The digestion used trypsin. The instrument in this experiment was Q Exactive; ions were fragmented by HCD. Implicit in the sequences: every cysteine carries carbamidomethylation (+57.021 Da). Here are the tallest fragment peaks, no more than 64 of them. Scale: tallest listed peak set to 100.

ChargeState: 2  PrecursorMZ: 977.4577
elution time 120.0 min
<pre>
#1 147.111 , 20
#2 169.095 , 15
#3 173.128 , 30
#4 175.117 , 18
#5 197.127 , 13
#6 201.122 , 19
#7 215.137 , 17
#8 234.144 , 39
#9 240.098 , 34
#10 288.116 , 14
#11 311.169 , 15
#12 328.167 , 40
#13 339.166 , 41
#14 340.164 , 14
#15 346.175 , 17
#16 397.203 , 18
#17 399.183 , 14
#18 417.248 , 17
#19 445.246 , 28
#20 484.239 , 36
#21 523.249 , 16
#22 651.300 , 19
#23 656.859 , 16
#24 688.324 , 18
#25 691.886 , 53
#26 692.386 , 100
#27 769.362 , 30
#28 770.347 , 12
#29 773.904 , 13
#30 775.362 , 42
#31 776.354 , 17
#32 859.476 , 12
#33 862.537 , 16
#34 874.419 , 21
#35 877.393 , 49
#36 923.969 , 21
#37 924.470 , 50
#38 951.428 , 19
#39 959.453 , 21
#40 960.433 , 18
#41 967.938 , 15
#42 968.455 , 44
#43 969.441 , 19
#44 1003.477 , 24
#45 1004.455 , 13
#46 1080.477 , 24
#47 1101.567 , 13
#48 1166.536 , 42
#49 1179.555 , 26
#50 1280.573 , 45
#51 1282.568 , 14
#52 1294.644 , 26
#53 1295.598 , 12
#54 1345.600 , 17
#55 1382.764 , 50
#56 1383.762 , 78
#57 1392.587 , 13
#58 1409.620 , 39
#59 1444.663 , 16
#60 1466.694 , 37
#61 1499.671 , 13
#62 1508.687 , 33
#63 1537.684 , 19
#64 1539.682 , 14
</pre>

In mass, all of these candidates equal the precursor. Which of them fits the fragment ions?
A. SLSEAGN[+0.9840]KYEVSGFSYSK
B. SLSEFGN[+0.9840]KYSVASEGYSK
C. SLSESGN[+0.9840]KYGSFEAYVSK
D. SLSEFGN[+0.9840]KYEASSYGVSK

Choice A (SLSEAGN[+0.9840]KYEVSGFSYSK). The counts of b and y ions that match are 17 for A, 6 for B, 5 for C and 5 for D.

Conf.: 0.95
Ion assignments:
y1	147.111
a2	173.128
b2	201.122
y2	234.144
SEA internal	288.116
y3	397.203
b4-H2O	399.183
y4	484.239
y6	688.324
y14²⁺	769.362
b15-H2O²⁺	770.347
y7	775.362
y8	874.419
y16²⁺	877.393
b9	951.428
precursor-H2O²⁺	968.455
y9	1003.477
b10	1080.477
y10	1166.536
b11	1179.555
y11	1294.644
y13	1466.694
b15-H2O	1539.682